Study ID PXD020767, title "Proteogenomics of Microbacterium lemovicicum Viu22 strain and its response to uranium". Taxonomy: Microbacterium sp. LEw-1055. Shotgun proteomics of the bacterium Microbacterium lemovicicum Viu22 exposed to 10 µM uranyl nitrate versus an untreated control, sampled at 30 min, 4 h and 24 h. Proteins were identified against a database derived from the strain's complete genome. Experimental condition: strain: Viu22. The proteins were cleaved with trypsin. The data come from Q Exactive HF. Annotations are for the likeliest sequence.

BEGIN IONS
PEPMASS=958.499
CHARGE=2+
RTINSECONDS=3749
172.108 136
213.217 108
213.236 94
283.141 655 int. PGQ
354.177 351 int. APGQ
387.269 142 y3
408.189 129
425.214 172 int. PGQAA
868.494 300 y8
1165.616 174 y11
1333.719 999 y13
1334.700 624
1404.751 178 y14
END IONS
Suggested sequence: SAPGQAAPAPAEPTPADLVR
Est. probability: 90%
Molecular formula: C83H134N24O28
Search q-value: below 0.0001
Neutral mass: 1914.983 Da
Residues whose order the peaks leave open: S1-A6, P8-A9, P10-E12, P13-D17, L18-R20